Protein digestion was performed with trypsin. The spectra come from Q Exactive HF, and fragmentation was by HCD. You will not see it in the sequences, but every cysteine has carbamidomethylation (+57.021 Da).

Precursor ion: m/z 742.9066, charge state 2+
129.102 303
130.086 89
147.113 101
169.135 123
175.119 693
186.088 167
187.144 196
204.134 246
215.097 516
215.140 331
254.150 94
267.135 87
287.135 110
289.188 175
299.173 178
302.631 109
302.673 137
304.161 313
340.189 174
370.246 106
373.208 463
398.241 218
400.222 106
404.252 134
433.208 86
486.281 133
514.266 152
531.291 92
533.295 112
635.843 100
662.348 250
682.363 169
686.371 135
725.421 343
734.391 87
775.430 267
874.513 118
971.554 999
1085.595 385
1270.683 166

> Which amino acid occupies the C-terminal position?
The residue is arginine (R).

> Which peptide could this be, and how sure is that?
#1 LTGQNPVLTKEER [near certain, 99%]

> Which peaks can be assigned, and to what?
175.119: y1
186.088: internal-GQ
187.144: a2
215.140: b2
254.150: b3-H2O
287.135: y2-NH3
304.161: y2
400.222: b4
433.208: y3
486.281: y8^2
514.266: b5
635.843: y11^2
662.348: y5
686.371: y12^2
734.391: precursor-NH3^2
775.430: y6
874.513: y7
971.554: y8
1085.595: y9
1270.683: y11

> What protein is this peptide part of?
Dual specificity protein phosphatase 4 (LOC100835154, I1HAQ8), residues 343 to 355.

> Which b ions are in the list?
b2, b4 and b5.

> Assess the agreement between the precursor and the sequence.
By calculation the m/z is 742.9070, which means an error of -0.5 ppm.